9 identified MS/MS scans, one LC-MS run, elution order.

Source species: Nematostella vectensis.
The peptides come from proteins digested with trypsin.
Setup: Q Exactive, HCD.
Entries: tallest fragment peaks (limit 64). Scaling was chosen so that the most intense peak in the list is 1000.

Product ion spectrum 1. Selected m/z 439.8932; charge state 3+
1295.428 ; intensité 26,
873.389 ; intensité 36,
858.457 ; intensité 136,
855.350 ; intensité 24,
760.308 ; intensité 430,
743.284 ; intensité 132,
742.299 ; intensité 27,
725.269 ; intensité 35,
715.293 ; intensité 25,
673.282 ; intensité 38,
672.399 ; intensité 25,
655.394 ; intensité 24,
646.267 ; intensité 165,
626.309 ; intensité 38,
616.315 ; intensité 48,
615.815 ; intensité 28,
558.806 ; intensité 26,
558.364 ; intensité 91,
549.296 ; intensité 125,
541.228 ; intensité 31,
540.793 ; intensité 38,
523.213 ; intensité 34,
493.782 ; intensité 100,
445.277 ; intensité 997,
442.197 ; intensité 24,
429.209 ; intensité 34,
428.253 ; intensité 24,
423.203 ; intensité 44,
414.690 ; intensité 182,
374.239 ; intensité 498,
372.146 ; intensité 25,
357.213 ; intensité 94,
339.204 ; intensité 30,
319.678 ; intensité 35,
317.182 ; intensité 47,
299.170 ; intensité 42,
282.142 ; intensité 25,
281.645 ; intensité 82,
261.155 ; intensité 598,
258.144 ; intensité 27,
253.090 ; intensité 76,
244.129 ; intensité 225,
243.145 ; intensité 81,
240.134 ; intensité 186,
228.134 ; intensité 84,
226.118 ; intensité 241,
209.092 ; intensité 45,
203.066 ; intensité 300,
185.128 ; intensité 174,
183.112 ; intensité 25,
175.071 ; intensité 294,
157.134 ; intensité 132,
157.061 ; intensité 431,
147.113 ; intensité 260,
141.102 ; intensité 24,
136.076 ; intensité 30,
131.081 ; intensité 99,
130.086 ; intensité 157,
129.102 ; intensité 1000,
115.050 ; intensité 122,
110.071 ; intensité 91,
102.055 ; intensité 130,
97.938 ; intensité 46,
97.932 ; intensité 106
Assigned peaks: 147.113 y1+ +K | 261.155 y2+ +N | 131.081 y2++ | 374.239 y3+ +L | 445.277 y4+ +A | 558.364 y5+ +I | 672.399 y6+ +N | 858.457 y8+ +GE | 493.782 y9++ +K | 615.815 y11++ +DE | 203.066 b2+ +SD | 646.267 b6+ | 760.308 b7+ +N | 873.389 b8+ +I | 129.102 y1-H2O+ | 130.086 y1-NH3+ | 243.145 y2-H2O+ | 244.129 y2-NH3+ | 357.213 y3-NH3+ | 428.253 y4-NH3+ | 549.296 y10-H2O++ | 442.197 b4-H2O+ | 742.299 b7-H2O+ | 743.284 b7-NH3+ | 372.146 b7-NH3++ | 175.071 a2+ | 157.134 IA-CO internal | 185.128 IA internal | 228.134 NI internal | 240.134 EK-H2O internal | 258.144 EK internal | 299.170 NIA internal | 429.209 KGEN internal | 102.055 immonium E
Potential peptides:
1. SDEKGENIALNK, 0.99
Precursor mass error: +0.4 ppm | Matched intensity: 77% | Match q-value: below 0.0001

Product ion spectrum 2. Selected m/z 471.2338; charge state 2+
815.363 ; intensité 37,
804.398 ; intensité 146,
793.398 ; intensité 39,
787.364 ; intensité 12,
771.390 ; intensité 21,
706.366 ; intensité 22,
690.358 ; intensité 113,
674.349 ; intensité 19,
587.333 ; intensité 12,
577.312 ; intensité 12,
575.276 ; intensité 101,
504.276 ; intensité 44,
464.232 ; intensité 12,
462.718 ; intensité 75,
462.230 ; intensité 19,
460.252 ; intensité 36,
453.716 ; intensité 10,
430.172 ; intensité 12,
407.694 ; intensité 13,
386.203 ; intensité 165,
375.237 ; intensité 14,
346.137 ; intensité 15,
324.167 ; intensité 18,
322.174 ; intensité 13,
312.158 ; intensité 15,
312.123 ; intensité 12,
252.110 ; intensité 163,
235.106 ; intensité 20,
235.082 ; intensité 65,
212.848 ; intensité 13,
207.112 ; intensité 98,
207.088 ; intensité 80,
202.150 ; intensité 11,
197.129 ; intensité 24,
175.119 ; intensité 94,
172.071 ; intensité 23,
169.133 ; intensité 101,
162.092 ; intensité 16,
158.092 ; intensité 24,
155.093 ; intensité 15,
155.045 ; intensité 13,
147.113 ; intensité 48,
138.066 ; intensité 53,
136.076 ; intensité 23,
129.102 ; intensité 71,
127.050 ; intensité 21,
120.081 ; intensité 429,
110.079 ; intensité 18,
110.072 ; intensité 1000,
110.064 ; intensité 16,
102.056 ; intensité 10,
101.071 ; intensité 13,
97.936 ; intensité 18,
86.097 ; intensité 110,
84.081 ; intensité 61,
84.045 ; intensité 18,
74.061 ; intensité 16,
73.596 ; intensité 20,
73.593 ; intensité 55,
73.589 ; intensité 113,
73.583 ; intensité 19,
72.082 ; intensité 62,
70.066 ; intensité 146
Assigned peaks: 175.119 y1+ +R | 375.237 y3+ +SL | 504.276 y4+ +E | 690.358 y5+ +W | 804.398 y6+ +N | 252.110 b2+ +HN | 158.092 y1-NH3+ | 787.364 y6-NH3+ | 235.082 b2-NH3+ | 462.230 precursor-H2O++ | 462.718 precursor-NH3++ | 430.172 NWE internal | 84.045 immonium E-H2O | 86.097 immonium L/I | 102.056 immonium E | 110.072 immonium H
Potential peptides:
1. HNWESLR, 0.99
Precursor mass error: +1.6 ppm | Matched intensity: 47% | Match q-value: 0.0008

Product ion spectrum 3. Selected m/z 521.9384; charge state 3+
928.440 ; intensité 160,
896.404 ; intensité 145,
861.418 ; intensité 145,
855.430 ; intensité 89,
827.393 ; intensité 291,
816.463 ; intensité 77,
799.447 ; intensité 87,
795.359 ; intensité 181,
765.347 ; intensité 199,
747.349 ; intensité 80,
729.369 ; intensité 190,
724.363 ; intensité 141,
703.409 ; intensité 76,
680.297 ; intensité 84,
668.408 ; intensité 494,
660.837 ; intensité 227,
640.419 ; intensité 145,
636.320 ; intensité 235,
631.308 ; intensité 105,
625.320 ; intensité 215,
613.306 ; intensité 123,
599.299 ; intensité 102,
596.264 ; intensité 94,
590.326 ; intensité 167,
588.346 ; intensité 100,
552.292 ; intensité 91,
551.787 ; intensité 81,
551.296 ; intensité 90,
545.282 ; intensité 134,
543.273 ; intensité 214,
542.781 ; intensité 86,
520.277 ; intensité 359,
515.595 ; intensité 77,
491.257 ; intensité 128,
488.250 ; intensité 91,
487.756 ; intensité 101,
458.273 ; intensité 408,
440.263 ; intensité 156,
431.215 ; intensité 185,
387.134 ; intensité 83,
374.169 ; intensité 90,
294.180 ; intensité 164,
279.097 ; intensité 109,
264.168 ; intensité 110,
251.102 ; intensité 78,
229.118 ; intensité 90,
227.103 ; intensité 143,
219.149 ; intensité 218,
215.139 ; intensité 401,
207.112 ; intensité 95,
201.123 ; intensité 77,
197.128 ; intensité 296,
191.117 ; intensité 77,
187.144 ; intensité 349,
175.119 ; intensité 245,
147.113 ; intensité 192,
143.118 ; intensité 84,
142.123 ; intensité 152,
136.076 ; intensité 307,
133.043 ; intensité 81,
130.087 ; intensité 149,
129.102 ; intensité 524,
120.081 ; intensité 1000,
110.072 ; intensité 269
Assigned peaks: 147.113 y1+ +K | 636.320 y6+ | 896.404 y8+ +ME | 458.273 b4+ | 668.408 b6+ +PL | 799.447 b7+ +M | 551.787 b10++ +ESS | 129.102 y1-H2O+ | 130.087 y1-NH3+ | 747.349 y7-H2O+ | 440.263 b4-H2O+ | 542.781 b10-H2O++ | 543.273 b10-NH3++ | 552.292 b10++ 13C
Potential peptides:
1. RITSPLMESSSVEK, 0.90
Precursor mass error: -2.6 ppm | Matched intensity: 26% | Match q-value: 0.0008

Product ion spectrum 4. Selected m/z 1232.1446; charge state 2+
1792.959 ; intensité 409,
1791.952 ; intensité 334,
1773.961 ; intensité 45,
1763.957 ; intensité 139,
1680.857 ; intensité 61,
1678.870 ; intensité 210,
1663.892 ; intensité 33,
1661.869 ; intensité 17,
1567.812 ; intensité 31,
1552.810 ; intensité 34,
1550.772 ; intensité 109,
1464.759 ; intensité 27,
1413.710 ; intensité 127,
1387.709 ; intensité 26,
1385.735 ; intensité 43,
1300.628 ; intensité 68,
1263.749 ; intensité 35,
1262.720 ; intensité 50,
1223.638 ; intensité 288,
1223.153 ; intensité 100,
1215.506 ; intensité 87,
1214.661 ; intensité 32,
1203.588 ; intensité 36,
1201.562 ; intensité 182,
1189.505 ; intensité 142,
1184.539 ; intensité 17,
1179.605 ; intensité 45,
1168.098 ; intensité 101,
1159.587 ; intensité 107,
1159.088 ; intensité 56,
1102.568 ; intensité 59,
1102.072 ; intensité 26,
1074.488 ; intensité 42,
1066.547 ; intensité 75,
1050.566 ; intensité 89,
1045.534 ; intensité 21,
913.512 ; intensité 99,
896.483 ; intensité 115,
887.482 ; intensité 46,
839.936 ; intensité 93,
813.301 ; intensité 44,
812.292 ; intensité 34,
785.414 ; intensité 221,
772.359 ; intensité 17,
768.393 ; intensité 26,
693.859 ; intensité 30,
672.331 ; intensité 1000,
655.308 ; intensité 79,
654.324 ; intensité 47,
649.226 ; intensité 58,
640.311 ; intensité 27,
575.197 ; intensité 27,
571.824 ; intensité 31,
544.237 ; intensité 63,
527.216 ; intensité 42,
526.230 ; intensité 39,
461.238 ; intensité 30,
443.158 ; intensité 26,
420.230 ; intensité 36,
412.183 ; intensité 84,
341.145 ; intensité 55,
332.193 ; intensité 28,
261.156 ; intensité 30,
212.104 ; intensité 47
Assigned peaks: 261.156 y2+ +NK | 332.193 y3+ +A | 461.238 y4+ +E | 672.331 y6+ +PN | 785.414 y7+ +I | 913.512 y8+ +K | 1050.566 y9+ +H | 1262.720 y11+ +VI | 1201.562 b9+ | 1300.628 b10+ +V | 1413.710 b11+ +I | 1550.772 b12+ +H | 1678.870 b13+ +K | 839.936 b13++ | 1791.952 b14+ +I | 896.483 b14++ | 1066.547 b17++ +PNE | 1102.072 b18++ +A | 1159.088 b19++ +N | 654.324 y6-H2O+ | 655.308 y6-NH3+ | 768.393 y7-NH3+ | 1184.539 b9-NH3+ | 1773.961 b14-H2O+ | 887.482 b14-H2O++ | 1763.957 a14+ | 1223.638 precursor-NH3++ | 212.104 PN internal | 341.145 PNE internal | 412.183 PNEA internal | 1102.568 b18++ 13C | 1159.587 b19++ 13C | 1792.959 b14+ 13C
Potential peptides:
1. RYIFQYQSDVIHKIPNEANK, 0.99
Precursor mass error: +1.6 ppm | Matched intensity: 76% | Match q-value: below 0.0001

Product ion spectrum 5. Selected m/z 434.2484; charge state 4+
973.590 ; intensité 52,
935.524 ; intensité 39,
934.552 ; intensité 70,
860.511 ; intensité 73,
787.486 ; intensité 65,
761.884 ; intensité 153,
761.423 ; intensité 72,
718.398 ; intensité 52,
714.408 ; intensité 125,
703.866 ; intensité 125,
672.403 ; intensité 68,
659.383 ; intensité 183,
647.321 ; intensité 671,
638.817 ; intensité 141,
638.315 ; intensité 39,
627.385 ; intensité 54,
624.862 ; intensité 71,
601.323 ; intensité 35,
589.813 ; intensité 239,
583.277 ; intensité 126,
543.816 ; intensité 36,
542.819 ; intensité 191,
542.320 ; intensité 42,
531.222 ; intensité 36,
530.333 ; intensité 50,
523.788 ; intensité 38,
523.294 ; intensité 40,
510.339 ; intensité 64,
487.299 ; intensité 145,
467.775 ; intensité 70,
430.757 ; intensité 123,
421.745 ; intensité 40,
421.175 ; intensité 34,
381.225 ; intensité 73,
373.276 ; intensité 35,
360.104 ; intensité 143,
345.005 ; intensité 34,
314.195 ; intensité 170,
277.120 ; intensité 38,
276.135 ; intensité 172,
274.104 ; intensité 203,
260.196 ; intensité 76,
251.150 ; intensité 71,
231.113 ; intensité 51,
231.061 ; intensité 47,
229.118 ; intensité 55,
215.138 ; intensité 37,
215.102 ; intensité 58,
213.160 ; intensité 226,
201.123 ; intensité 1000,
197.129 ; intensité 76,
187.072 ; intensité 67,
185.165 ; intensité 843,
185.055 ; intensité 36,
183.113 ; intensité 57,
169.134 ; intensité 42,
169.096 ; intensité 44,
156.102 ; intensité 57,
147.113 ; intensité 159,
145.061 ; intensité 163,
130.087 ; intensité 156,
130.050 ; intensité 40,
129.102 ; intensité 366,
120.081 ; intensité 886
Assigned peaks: 147.113 y1+ +K | 260.196 y2+ +L | 373.276 y3+ +L | 510.339 y4+ +H | 381.225 y6++ +NH | 860.511 y7+ +V | 430.757 y7++ | 973.590 y8+ +I | 487.299 y8++ | 624.862 y10++ +FQ | 761.423 y13++ +SGE | 213.160 b2+ +VL | 129.102 y1-H2O+ | 130.087 y1-NH3+ | 542.819 y9-NH3++ | 185.165 a2+ | 274.104 SGE internal | 120.081 immonium F
Potential peptides:
1. VLSGEFQIVNHHLLK, 0.99
Precursor mass error: +1.2 ppm | Matched intensity: 43% | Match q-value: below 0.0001

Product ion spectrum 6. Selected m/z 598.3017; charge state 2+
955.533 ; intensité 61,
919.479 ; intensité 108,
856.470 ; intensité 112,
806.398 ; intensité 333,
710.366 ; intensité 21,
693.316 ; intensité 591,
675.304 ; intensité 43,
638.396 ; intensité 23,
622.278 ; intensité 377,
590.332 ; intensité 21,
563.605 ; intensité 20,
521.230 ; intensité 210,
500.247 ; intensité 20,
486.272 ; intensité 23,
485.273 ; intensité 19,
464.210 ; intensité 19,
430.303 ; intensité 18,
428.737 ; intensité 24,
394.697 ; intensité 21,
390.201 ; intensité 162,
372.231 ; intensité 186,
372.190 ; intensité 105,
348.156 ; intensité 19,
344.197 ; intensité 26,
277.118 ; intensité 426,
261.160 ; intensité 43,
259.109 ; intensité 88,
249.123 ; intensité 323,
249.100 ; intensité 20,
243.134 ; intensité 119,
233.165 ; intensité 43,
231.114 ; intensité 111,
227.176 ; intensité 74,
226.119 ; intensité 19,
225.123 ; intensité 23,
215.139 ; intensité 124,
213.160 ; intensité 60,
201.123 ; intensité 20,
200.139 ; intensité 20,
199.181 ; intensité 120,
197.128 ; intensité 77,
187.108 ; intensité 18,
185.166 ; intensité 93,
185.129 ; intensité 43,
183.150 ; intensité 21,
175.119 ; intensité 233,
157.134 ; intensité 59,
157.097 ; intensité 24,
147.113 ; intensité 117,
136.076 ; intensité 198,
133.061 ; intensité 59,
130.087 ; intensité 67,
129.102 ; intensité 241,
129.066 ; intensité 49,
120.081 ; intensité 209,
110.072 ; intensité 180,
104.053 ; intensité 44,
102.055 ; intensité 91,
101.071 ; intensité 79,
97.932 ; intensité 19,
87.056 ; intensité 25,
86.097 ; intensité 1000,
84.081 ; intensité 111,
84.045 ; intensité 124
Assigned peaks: 175.119 y1+ +R | 464.210 y4+ +SSD | 521.230 y5+ +G | 622.278 y6+ +T | 693.316 y7+ +A | 806.398 y8+ +L | 919.479 y9+ +L | 277.118 b2+ +EF | 390.201 b3+ +L | 675.304 y7-H2O+ | 394.697 y8-H2O++ | 259.109 b2-H2O+ | 372.190 b3-H2O+ | 485.273 b4-H2O+ | 102.055 a1+ | 249.123 a2+ | 157.134 LA-CO internal | 185.129 LA internal | 199.181 LL-CO internal | 227.176 LL internal | 233.165 FL-CO internal | 261.160 FL internal | 84.045 immonium E-H2O | 86.097 immonium L/I | 120.081 immonium F
Potential peptides:
1. EFLLATGSSDR, 0.99
Precursor mass error: +0.7 ppm | Matched intensity: 66% | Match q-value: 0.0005

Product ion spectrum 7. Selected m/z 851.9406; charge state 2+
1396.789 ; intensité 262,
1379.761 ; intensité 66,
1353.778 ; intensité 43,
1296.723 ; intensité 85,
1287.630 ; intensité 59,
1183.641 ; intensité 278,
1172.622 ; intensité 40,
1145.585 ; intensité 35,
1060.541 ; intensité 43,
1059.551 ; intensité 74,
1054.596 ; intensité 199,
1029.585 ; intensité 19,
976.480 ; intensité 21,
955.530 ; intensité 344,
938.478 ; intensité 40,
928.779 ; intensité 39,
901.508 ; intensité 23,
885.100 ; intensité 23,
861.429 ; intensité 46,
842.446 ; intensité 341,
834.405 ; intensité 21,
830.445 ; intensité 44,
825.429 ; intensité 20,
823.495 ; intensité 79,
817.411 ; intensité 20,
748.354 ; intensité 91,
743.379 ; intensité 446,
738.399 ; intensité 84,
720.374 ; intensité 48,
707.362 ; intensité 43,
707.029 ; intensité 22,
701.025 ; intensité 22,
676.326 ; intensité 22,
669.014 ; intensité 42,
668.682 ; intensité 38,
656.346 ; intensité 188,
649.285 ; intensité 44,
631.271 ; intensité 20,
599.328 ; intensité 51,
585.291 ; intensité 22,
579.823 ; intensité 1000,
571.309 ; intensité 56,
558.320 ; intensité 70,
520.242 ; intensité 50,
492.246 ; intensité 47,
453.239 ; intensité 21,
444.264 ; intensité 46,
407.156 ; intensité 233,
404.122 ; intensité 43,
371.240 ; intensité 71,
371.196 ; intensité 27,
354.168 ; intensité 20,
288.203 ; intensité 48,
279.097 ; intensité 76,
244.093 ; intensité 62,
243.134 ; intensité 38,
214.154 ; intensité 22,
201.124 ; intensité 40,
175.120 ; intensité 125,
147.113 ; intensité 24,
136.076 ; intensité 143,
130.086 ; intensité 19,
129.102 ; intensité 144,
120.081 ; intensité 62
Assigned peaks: 175.120 y1+ +R | 371.240 y3+ +PV | 599.328 y5+ +NN | 656.346 y6+ +G | 743.379 y7+ +S | 842.446 y8+ +V | 955.530 y9+ +L | 1054.596 y10+ +V | 1183.641 y11+ +E | 1296.723 y12+ +I | 279.097 b2+ +YD | 407.156 b3+ +Q | 520.242 b4+ +I | 649.285 b5+ +E | 748.354 b6+ +V | 861.429 b7+ +L | 825.429 y8-NH3+ | 631.271 b5-H2O+ | 492.246 a4+ | 243.134 IE internal | 244.093 DQ internal | 136.076 immonium Y
Potential peptides:
1. YDQIEVLVSGNNPVR, 0.99
Precursor mass error: -1.1 ppm | Matched intensity: 51% | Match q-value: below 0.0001

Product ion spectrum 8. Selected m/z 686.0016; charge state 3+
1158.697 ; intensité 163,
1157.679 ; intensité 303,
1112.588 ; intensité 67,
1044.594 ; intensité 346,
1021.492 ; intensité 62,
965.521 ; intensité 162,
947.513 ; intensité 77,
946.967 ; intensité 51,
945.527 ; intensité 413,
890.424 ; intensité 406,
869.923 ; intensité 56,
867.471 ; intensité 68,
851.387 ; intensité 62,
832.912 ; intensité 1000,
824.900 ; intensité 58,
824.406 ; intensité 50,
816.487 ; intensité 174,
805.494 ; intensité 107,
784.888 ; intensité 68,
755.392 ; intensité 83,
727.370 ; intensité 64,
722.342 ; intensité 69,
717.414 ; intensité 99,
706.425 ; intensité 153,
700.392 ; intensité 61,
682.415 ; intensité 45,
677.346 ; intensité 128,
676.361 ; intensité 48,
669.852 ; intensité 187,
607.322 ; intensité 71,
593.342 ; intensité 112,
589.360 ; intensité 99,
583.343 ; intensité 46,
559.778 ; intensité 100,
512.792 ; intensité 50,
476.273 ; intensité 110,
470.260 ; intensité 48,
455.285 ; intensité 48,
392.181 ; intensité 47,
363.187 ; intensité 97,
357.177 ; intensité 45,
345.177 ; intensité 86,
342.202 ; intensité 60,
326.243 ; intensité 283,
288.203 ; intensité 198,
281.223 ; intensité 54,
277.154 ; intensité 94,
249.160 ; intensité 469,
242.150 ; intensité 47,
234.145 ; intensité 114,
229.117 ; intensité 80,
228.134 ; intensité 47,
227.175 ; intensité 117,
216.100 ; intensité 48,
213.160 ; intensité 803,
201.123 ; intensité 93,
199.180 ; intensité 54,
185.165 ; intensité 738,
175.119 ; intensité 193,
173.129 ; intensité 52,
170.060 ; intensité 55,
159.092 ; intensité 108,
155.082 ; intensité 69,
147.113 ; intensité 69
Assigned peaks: 175.119 y1+ +R | 867.471 y7+ | 669.852 y10++ +WER | 727.370 y11++ +D | 832.912 y13++ +PN | 890.424 y14++ +D | 946.967 y15++ +I | 277.154 b2+ +YI | 392.181 b3+ +D | 824.406 y13-NH3++ | 249.160 a2+ | 159.092 immonium W
Potential peptides:
1. YIDPNDWERPFTFTVR, 0.90
Precursor mass error: -1.0 ppm | Matched intensity: 29% | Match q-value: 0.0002

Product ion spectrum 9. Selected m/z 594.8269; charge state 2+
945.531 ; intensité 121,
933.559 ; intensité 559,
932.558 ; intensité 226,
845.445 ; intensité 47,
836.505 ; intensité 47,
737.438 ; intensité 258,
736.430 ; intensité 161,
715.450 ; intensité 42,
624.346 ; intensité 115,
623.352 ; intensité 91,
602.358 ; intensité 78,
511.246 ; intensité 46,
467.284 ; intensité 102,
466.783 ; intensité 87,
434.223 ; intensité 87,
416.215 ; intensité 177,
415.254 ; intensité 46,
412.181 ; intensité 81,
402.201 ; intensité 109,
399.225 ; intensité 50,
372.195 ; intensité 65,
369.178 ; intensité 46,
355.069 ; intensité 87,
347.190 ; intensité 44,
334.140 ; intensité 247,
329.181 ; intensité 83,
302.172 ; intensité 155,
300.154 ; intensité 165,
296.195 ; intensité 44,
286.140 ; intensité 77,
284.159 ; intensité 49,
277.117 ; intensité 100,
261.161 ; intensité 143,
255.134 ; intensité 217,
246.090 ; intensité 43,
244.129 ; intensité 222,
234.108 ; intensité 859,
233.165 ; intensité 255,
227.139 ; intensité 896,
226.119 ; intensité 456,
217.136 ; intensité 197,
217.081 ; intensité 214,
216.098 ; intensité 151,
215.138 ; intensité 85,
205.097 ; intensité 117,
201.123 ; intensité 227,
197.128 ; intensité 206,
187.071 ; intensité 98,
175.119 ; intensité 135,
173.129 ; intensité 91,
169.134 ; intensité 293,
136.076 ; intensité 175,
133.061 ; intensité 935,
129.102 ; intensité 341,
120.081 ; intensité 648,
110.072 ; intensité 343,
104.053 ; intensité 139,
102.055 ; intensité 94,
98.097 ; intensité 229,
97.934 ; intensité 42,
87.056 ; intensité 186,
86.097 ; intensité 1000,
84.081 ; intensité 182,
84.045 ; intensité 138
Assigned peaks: 133.061 y1+ +N | 234.108 y2+ +T | 347.190 y3+ +L | 434.223 y4+ +S | 945.531 y9+ | 244.129 b3+ +GSV | 216.098 y2-H2O+ | 217.081 y2-NH3+ | 329.181 y3-H2O+ | 416.215 y4-H2O+ | 226.119 b3-H2O+ | 511.246 b6-H2O+ | 284.159 SLT-H2O internal | 286.140 VDA internal | 300.154 DAL internal | 302.172 SLT internal | 399.225 VDAL internal | 415.254 ISLT internal | 86.097 immonium L/I | 87.056 immonium N
Potential peptides:
1. GSVVDALISLTN, 0.90
Precursor mass error: -0.4 ppm | Matched intensity: 39% | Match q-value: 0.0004